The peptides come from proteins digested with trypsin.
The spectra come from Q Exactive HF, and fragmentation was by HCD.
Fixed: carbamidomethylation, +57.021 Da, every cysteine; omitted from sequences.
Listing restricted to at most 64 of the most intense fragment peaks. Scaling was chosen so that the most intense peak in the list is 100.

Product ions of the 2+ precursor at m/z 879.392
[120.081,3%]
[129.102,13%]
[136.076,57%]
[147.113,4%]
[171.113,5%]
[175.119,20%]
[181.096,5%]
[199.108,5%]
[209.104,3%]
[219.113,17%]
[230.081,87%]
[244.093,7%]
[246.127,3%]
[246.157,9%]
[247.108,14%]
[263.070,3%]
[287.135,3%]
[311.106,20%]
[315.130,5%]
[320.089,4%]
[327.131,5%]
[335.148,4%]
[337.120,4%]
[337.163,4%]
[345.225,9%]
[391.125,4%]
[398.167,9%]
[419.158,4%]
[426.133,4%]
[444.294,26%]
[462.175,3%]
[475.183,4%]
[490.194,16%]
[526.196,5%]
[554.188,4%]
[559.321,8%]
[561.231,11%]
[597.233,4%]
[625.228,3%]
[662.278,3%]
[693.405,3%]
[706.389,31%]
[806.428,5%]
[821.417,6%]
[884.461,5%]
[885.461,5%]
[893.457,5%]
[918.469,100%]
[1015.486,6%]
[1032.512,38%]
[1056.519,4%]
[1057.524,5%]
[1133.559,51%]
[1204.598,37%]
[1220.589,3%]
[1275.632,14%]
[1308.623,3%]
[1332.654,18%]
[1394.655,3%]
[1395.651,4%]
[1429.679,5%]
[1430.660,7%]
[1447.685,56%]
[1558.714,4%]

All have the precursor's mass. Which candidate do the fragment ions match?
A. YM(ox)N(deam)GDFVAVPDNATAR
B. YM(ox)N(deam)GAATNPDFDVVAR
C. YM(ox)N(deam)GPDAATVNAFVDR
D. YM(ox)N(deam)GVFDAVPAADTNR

B fits best.

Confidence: 99%
Explained peaks: 120.08 Imm-F, 136.08 Imm-Y, 171.11 VA internal, 175.12 y1, 244.09 N(deam)GA internal, 246.16 y2, 247.11 b2-CH4SO, 263.07 M(ox)N(deam) internal, 287.14 ATN internal, 311.11 b2, 315.13 N(deam)GAA internal, 320.09 M(ox)N(deam)G internal, 327.13 NPD internal, 345.23 y3, 419.16 b4-CH4SO, 426.13 b3, 444.29 y4, 475.18 PDFD internal, 490.19 b5-CH4SO, 526.20 a5, 554.19 b5, 559.32 y5, 561.23 b6-CH4SO, 597.23 a6, 625.23 b6, 662.28 b7-CH4SO, 706.39 y6, 821.42 y7, 918.47 y8, 1015.49 y9-NH3, 1032.51 y9, 1133.56 y10, 1204.60 y11, 1275.63 y12, 1332.65 y13, 1429.68 y14-H2O, 1430.66 y14-NH3, 1447.69 y14